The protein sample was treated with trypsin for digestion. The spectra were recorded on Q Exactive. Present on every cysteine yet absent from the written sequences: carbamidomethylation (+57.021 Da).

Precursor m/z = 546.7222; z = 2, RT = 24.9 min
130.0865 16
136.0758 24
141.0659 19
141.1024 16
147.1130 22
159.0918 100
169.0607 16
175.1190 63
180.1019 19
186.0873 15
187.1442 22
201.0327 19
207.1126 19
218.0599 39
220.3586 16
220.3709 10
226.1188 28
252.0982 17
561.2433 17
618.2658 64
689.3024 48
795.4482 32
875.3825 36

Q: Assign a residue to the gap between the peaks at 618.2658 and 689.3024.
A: The match is alanine (A): gap 71.0366, residue mass 71.0371.

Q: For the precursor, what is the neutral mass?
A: The value is 1091.430 Da, the product of (m/z − 1.00728) and 2.

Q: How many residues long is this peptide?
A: 9 residues long.

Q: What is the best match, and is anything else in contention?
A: GCWAGPCER
Match probability: 0.99
Runners-up: -

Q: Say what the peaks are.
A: imm(W) (159.0918) | y1 (175.1190) | b2 (218.0599) | internal AGP (226.1188) | y4 (561.2433) | y5 (618.2658) | y6 (689.3024) | y7 (875.3825)

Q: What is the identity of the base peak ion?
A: The ion observed at m/z 159.0918 is imm(W). It represents the immonium ion of tryptophan.

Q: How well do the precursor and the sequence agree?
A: Error +2.0 ppm vs. calculated m/z 546.7211.

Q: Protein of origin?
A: ADAM metallopeptidase with thrombospondin type 1 motif 13 (ADAMTS13, A0A9L0SAN3), residues 1317 to 1325.

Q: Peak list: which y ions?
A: y1, y4, y5, y6 and y7.